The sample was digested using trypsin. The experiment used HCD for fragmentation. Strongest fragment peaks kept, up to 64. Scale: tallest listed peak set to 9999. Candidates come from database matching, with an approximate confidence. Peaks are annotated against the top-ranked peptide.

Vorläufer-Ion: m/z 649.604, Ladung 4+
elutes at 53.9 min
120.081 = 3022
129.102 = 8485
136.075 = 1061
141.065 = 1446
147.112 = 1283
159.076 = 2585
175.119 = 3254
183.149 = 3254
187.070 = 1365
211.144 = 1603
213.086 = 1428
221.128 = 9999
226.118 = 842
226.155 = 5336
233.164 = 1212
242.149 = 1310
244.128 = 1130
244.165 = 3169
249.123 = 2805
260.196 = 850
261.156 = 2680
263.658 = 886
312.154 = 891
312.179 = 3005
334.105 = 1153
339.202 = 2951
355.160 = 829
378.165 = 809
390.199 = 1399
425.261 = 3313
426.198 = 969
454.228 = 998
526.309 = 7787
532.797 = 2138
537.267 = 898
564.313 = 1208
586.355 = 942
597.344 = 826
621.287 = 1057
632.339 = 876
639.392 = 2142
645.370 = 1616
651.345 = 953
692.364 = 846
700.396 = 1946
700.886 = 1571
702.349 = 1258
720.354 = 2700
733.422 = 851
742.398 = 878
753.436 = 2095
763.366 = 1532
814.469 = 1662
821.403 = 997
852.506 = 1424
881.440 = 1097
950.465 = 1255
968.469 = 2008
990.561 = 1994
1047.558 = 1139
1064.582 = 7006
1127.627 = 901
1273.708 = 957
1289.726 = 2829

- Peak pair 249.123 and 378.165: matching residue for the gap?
  A residue mass of 129.043, that of glutamate (E), matches the observed gap of 129.042.

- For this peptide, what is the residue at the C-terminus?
  That is arginine (R).

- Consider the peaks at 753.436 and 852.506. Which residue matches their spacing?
  A residue mass of 99.068, that of valine (V), matches the observed gap of 99.070.

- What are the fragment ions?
  175.12 = y1+, 312.18 = y2+, 425.26 = y3+, 526.31 = y4+, 263.66 = y4++, 639.39 = y5+, 753.44 = y6+, 852.51 = y7+, 1064.58 = y9+, 532.80 = y9++, 1289.73 = y11+, 645.37 = y11++, 814.47 = y14++, 249.12 = b2+, 378.17 = b3+, 621.29 = b5+, 720.35 = b6+, 821.40 = b7+, 968.47 = b8+, 1047.56 = y9-NH3+, 700.40 = y12-H2O++, 700.89 = y12-NH3++, 702.35 = b6-H2O+, 950.47 = b8-H2O+, 221.13 = a2+, 692.36 = a6+, 183.15 = int. PL-CO, 211.14 = int. PL, 213.09 = int. PD, 226.12 = int. QP, 226.16 = int. PK, 242.15 = int. LQ, 244.13 = int. DK, 312.15 = int. PDV, 339.20 = int. PLQ, 426.20 = int. PDVN, 651.35 = int. PKPDVN, 120.08 = imm F

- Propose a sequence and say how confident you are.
    TFEDKVTFPLQPKPDVNLTIHR 0.99

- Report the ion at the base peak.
  m/z 221.128 = a2+; the first 2 residues (TF), charge 1+, minus CO.

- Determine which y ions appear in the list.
  y1, y2, y3, y4, y5, y6, y7, y9, y11 and y14.

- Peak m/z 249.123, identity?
  m/z 249.123 is identified as b2+, representing the first 2 residues (TF), charge 1+.